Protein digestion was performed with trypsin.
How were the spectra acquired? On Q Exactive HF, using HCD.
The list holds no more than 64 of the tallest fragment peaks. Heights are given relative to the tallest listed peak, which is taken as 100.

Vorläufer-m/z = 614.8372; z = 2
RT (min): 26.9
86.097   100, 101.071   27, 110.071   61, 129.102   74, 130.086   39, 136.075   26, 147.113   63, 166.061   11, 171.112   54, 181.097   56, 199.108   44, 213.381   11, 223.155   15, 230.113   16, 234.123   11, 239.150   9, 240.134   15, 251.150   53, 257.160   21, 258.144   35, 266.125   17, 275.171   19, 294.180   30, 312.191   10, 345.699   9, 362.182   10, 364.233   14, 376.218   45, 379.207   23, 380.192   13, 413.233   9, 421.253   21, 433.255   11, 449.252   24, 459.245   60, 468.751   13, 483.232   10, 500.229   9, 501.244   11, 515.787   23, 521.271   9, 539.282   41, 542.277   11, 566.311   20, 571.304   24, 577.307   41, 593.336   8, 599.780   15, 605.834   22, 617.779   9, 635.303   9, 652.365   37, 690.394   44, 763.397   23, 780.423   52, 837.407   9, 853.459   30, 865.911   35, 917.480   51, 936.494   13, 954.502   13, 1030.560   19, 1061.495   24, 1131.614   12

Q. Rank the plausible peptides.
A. PTLHQIYTQK - confident, 99%

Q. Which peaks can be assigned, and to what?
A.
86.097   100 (imm L/I), 101.071   27 (imm Q), 110.071   61 (imm H), 129.102   74 (y1-H2O), 130.086   39 (y1-NH3), 136.075   26 (imm Y), 147.113   63 (y1), 166.061   11 (?), 171.112   54 (a2), 181.097   56 (b2-H2O), 199.108   44 (b2), 213.381   11 (?), 223.155   15 (internal LH-CO), 230.113   16 (internal TQ), 234.123   11 (?), 239.150   9 (?), 240.134   15 (?), 251.150   53 (internal LH), 257.160   21 (y2-H2O), 258.144   35 (y2-NH3), 266.125   17 (internal HQ), 275.171   19 (y2), 294.180   30 (b3-H2O), 312.191   10 (b3), 345.699   9 (b6²⁺), 362.182   10 (?), 364.233   14 (?), 376.218   45 (y3), 379.207   23 (internal LHQ), 380.192   13 (?), 413.233   9 (?), 421.253   21 (a4), 433.255   11 (?), 449.252   24 (b4), 459.245   60 (y7²⁺), 468.751   13 (b8-H2O²⁺), 483.232   10 (?), 500.229   9 (?), 501.244   11 (?), 515.787   23 (y8²⁺), 521.271   9 (y4-H2O), 539.282   41 (y4), 542.277   11 (?), 566.311   20 (y9²⁺), 571.304   24 (?), 577.307   41 (b5), 593.336   8 (?), 599.780   15 (?), 605.834   22 (precursor-H2O²⁺), 617.779   9 (?), 635.303   9 (?), 652.365   37 (y5), 690.394   44 (b6), 763.397   23 (y6-NH3), 780.423   52 (y6), 837.407   9 (?), 853.459   30 (b7), 865.911   35 (?), 917.480   51 (y7), 936.494   13 (b8-H2O), 954.502   13 (b8), 1030.560   19 (y8), 1061.495   24 (?), 1131.614   12 (y9)

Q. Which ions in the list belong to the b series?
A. b2, b3, b4, b5, b6, b7 and b8.